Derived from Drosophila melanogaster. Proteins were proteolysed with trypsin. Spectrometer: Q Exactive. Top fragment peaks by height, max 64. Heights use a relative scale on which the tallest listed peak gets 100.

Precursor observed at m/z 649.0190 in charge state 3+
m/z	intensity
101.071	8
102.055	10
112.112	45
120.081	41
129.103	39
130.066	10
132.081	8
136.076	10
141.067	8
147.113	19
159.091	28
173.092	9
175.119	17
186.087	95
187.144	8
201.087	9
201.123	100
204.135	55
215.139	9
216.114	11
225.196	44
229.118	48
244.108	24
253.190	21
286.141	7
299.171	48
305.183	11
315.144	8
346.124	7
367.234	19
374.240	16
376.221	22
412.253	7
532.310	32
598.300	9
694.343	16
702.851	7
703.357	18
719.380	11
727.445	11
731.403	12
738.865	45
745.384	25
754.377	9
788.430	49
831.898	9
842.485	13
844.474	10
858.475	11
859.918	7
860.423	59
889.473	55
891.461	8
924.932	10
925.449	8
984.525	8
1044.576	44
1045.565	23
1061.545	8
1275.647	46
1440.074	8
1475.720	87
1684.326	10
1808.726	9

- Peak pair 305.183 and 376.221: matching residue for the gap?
  With a residue mass of 71.037, alanine (A) matches the gap of 71.038.

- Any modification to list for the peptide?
  No, none.

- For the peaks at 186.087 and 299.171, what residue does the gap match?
  The match is leucine or isoleucine (L/I): gap 113.084, residue mass 113.084.

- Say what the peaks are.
    147.113 y1 +K
  204.135 y2 +G
  305.183 y3 +T
  376.221 y4 +A
  532.310 y6 +GV
  731.403 y8 +AQ
  788.430 y9 +G
  889.473 y10 +T
  186.087 b2 +AN
  299.171 b3 +I
  412.253 b4 +I
  129.103 y1-H2O
  754.377 b7-NH3
  101.071 immonium Q

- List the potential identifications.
  - ANIILDMATLTGAQGVATGK: 99%
Further peaks fit a co-eluting peptide: VEGWAESQSMHAFLAVGK [z=3] - b2 229.118, b3 286.141, y4 374.240, y8 842.485, y12 1275.647